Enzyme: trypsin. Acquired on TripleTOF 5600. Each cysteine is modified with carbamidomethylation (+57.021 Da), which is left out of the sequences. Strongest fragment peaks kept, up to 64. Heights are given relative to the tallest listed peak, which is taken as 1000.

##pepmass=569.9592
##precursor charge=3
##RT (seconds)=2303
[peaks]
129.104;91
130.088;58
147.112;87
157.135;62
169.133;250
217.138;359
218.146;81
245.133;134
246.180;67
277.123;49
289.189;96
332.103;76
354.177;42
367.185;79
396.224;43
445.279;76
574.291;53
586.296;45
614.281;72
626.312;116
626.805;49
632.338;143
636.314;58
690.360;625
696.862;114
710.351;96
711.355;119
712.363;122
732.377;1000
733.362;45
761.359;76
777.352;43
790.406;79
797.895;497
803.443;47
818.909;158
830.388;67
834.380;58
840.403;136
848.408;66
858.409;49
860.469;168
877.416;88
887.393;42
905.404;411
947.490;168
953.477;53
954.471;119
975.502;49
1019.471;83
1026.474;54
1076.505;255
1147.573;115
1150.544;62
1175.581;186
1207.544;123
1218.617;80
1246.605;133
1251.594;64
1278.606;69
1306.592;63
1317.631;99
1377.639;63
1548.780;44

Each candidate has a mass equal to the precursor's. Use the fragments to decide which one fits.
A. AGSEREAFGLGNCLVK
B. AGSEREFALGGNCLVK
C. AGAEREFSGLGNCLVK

C fits best. How many b and y ions does each candidate match? 8 for A, 7 for B and 11 for C.

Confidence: 90%
Peak annotations: 147.112 -> y1; 246.180 -> y2; 690.360 -> y6; 803.443 -> y7; 860.469 -> y8; 947.490 -> y9; 790.406 -> y14^2+; 818.909 -> y15^2+; 614.281 -> b6; 761.359 -> b7; 905.404 -> b9; 130.088 -> y1-NH3; 830.388 -> b8-H2O; 887.393 -> b9-H2O; 586.296 -> a6; 733.362 -> a7; 877.416 -> a9; 332.103 -> internal GNC